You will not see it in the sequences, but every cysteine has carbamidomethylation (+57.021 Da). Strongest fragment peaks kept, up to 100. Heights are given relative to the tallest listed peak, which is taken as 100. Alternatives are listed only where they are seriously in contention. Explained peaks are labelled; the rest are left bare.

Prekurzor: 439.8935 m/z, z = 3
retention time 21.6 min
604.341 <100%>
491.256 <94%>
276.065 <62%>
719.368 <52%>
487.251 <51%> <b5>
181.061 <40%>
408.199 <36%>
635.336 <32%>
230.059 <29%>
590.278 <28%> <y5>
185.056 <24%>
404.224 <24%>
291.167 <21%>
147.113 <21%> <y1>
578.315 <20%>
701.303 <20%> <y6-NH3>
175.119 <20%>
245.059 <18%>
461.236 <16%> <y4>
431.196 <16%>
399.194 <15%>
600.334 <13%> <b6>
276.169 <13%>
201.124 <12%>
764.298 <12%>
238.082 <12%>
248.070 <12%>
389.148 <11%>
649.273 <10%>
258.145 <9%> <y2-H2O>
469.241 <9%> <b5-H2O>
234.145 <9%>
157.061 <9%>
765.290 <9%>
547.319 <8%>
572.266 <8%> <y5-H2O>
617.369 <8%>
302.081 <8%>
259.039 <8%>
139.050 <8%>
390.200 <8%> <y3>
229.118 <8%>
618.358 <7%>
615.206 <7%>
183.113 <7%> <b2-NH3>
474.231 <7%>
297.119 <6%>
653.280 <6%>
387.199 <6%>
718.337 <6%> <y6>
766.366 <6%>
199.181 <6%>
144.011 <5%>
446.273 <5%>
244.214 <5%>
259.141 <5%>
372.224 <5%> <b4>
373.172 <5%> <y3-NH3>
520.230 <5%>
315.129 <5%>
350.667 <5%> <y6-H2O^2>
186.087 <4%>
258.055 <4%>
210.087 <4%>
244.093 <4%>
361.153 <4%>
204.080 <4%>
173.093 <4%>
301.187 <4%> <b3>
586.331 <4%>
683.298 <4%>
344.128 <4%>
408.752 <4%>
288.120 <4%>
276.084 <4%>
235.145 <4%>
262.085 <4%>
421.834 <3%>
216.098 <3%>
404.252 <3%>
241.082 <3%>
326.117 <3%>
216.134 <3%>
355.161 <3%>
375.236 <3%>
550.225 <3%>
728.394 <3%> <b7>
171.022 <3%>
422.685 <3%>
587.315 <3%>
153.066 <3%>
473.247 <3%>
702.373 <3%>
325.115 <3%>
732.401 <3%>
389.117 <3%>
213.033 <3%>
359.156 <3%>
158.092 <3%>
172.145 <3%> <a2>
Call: KATADLQEANEK
Chance of being right: 99%
Bond coverage: 8 of 11
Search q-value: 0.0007
Source protein: Myosin heavy chain (EHI_110180, C4LU72)
Measured neutral mass: 1316.659 Da

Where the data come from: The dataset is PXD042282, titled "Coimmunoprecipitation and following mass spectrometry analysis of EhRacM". The origin of the sample is Entamoeba histolytica HM-1:IMSS. Experimental condition: strain: HM-1:IMSS; material: trophozoites; genotype: empty vector (pEhEx-HA mock); treatment: DSP crosslinking; medium: BIS medium; extract: anti-HA co-immunoprecipitation eluate. Digestion of the proteins employed trypsin. Data acquired on Orbitrap Fusion Lumos.